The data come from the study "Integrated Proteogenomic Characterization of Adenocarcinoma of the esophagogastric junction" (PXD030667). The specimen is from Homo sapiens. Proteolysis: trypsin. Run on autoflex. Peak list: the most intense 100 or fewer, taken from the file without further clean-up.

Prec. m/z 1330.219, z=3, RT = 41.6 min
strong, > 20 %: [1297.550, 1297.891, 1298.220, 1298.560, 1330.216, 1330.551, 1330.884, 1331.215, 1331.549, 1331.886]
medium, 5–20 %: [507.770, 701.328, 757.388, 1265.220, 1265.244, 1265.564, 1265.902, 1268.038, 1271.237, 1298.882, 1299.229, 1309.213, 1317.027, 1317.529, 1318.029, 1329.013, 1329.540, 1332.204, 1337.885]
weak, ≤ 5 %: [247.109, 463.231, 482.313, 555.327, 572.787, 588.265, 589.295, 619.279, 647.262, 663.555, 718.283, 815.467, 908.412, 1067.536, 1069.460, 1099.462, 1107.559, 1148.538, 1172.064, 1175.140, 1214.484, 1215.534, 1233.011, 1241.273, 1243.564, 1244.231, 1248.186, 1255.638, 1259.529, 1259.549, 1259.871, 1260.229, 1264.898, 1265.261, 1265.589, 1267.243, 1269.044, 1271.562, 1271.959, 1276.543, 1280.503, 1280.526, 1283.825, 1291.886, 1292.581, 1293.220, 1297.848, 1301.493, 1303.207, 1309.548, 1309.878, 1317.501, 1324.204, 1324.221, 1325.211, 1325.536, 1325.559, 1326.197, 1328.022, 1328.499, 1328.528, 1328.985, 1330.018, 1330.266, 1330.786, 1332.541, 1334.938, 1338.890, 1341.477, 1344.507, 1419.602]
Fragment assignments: 247.109 is b(2), 507.770 is y(8)(2+), 589.295 is b(5), 701.328 is y(11)(2+), 757.388 is y(6), 815.467 is b(7), 1297.550 is prec-H3PO4(3+), 1297.891 is prec-H3PO4(3+) iso1, 1298.220 is prec-H3PO4(3+) iso2, 1298.560 is prec-H3PO4(3+) iso3, 1324.221 is prec-H2O(3+), 1330.216 is prec(3+), 1330.551 is prec(3+) iso1, 1330.884 is prec(3+) iso2, 1331.215 is prec(3+) iso3
ID: M[+15.9949]VTLQLLNQQEQEKEES[+79.9663]S[+79.9663]S[+79.9663]EEEEEKAEERPR
Reliability: 0.80
Not ruled out: nothing close
Neutral mass: 3987.635 Da